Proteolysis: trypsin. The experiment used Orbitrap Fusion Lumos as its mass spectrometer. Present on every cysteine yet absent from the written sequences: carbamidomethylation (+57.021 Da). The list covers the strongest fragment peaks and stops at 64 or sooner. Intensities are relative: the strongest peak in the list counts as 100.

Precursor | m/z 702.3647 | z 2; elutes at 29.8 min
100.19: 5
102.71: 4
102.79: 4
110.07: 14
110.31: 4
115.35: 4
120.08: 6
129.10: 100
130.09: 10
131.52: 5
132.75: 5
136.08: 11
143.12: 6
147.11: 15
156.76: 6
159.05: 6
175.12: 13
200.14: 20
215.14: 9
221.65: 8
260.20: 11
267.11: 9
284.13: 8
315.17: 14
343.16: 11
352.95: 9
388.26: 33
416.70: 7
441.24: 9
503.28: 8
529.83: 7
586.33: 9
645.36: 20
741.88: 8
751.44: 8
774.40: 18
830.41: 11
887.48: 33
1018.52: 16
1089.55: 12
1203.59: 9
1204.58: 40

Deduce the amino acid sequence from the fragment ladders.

The 2+ precursor at m/z 702.3647 corresponds to a neutral mass of 1402.715 Da.

Take water plus a proton (19.018) as the start and read the y series from the C-terminus:
y1 147.11: +128.09 = K
y2 260.20: +113.09 = L/I
y 388.26: +128.06 = a gap that fits Q, or A + G (order open)
y 503.28: +115.02 = D
y 645.36: +142.08 = possibly A + A
y 774.40: +129.04 = E
y 887.48: +113.08 = L/I
y 1018.52: +131.04 = M
y 1089.55: +71.03 = A
y 1204.58: +115.03 = D
MH+ minus the last y ion: 199.14 = a gap that fits A + K (order open)

The b-ion series, read from the N-terminus, with a start of 1.007 (one proton):
b2 200.14: +199.13 = a gap that fits A + K (order open)
b3 315.17: +115.03 = D
b 830.41: +515.24 = a gap of unknown composition

b 830.41 plus y 645.36 differs from the neutral mass plus two protons by 71.04 = A
b 830.41 plus y 503.28 differs from the neutral mass plus two protons by 71.04 = A

So far the sequence reads <199.13>DAMLEAAD<128.06>LK, with masses in place of the unread parts. L stands for leucine or isoleucine, which have the same mass.

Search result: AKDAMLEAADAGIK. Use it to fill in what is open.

199.13 Da is AK, whose residues add up to 199.132.
128.06 Da is AG, whose residues add up to 128.059.
Peptide mass: 1402.713 Da (calculated).

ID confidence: 99%
Peak annotations: 147.11: y1, 260.20: y2, 388.26: y4, 503.28: y5, 645.36: y7, 774.40: y8, 887.48: y9, 1018.52: y10, 1089.55: y11, 1204.58: y12, 200.14: b2, 315.17: b3, 830.41: b8, 129.10: y1-H2O, 130.09: y1-NH3